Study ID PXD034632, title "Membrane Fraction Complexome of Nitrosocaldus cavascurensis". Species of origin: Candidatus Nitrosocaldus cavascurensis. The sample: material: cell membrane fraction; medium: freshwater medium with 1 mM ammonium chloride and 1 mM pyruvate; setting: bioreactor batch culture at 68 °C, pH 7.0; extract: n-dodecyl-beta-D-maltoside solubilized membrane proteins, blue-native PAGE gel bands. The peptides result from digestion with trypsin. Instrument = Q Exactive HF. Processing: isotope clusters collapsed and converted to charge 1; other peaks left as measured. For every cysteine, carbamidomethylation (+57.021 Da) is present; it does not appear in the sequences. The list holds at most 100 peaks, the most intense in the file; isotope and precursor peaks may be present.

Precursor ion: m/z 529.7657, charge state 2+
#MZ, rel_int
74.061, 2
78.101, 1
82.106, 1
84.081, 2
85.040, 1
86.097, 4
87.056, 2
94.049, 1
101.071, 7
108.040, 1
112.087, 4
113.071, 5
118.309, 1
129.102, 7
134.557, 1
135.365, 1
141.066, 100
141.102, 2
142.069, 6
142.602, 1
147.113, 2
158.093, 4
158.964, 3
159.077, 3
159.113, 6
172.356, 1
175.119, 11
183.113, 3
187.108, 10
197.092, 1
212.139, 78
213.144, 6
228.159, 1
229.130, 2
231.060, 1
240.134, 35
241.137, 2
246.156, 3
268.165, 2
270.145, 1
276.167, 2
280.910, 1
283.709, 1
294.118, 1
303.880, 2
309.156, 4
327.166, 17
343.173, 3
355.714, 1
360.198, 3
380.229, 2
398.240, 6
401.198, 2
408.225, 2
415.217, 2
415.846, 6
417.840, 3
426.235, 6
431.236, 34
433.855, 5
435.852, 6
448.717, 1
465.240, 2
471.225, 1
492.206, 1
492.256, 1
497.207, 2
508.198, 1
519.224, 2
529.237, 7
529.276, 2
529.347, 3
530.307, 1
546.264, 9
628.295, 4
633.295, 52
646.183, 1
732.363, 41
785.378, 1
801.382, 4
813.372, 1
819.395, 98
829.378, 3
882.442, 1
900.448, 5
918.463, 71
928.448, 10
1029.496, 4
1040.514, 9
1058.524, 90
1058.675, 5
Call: [+26.0157]-NVSEEWLR (prob. 0.75)
Fragment annotation: 141.066 b1, 819.395 y6, 1058.524 prec, 212.139 a2, 918.463 y7, 732.363 y5, 240.134 b2, 327.166 b3, 175.119 y1, 187.108 VS internal, 142.069 b1 M+1, 159.113 VS-CO internal, 213.144 a2 M+1, 113.071 a1, 801.382 y6-H2O, 112.087 immonium R-NH3, 86.097 immonium L/I, 309.156 b3-H2O, 158.093 y1-NH3, 241.137 b2 M+1, 401.198 y6-H2O 2+, 87.056 immonium N